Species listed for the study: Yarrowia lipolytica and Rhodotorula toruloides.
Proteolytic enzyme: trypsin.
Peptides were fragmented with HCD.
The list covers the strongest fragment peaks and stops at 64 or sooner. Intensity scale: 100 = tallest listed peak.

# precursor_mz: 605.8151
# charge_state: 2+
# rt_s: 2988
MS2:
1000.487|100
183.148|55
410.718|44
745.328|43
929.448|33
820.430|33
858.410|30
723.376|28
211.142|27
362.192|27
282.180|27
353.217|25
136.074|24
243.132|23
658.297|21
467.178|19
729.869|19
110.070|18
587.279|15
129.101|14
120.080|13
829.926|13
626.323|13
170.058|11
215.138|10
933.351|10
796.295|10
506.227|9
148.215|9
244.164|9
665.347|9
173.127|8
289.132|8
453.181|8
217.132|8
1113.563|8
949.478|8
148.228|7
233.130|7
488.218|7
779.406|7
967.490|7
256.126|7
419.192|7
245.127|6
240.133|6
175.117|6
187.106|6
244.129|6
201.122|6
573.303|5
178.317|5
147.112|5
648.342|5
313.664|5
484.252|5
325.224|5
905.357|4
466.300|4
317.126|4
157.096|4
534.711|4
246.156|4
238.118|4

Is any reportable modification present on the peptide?
Yes, it carries N-ethylmaleimide on C9.

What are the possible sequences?
PIAAISPAC[+125.0477]SR
ID confidence: high
Lower-ranked matches: none close

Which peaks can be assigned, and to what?
y1: 175.117
y5: 658.297
y6: 745.328
y7: 858.410
y8: 929.448
y9: 1000.487
y10: 1113.563
b2: 211.142
b3: 282.180
b4: 353.217
b5: 466.300
b9: 949.478
a2: 183.148
a4: 325.224
internal-IS-CO: 173.127
internal-IS: 201.122
internal-SPA-H2O: 238.118
internal-SPA: 256.126

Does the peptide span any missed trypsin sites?
None present.

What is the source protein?
Threonylcarbamoyl-AMP synthase (AAT19DRAFT_11763, A0A2S9ZWG7, Rhodotorula toruloides), residues 401 to 411; it is shared, with other genes numbering 1.

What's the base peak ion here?
m/z 1000.487 is due to y9, that is, the last 9 residues (AAISPACSR), charge 1+.

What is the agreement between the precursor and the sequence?
A theoretical m/z of 605.8161 puts the error at -1.6 ppm.